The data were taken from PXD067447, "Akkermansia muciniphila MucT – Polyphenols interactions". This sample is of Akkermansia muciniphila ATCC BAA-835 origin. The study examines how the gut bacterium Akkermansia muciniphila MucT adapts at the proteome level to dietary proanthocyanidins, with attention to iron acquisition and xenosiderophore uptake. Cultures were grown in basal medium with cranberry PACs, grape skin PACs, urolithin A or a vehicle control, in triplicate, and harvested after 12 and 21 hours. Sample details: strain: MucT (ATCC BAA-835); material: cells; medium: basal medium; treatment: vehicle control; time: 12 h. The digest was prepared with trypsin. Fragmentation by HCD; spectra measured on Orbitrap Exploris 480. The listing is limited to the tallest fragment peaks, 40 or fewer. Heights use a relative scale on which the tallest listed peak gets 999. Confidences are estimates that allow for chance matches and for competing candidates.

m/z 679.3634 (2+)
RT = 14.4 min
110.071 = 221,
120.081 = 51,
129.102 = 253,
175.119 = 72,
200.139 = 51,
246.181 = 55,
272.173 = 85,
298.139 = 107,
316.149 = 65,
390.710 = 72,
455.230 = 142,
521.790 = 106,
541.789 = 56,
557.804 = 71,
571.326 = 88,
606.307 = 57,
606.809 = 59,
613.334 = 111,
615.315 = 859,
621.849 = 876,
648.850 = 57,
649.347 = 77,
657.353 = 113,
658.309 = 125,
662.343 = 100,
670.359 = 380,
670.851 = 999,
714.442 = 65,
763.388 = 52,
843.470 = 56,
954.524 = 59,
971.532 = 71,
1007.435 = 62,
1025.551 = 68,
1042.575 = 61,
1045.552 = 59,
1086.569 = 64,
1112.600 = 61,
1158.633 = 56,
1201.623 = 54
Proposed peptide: DNLREALNREK (strong, 90%)
Formula: C55H96N20O20
Explained intensity: 48%
From protein: Transcriptional repressor NrdR (nrdR, B2UQD6)
Position in protein: 55-65
Assignments:
110.071 = 221 "unknown",
120.081 = 51 "unknown",
129.102 = 253 "y1-H2O+",
175.119 = 72 "unknown",
200.139 = 51 "unknown",
246.181 = 55 "unknown",
272.173 = 85 "unknown",
298.139 = 107 "unknown",
316.149 = 65 "unknown",
390.710 = 72 "unknown",
455.230 = 142 "b8-NH3++",
521.790 = 106 "unknown",
541.789 = 56 "b9++",
557.804 = 71 "unknown",
571.326 = 88 "unknown",
606.307 = 57 "b10++",
606.809 = 59 "b10++ iso1",
613.334 = 111 "y10-NH3++",
615.315 = 859 "unknown",
621.849 = 876 "y10++",
648.850 = 57 "unknown",
649.347 = 77 "unknown",
657.353 = 113 "unknown",
658.309 = 125 "unknown",
662.343 = 100 "unknown",
670.359 = 380 "prec-H2O++",
670.851 = 999 "prec-NH3++",
714.442 = 65 "unknown",
763.388 = 52 "unknown",
843.470 = 56 "unknown",
954.524 = 59 "unknown",
971.532 = 71 "unknown",
1007.435 = 62 "unknown",
1025.551 = 68 "unknown",
1042.575 = 61 "unknown",
1045.552 = 59 "unknown",
1086.569 = 64 "unknown",
1112.600 = 61 "unknown",
1158.633 = 56 "unknown",
1201.623 = 54 "unknown"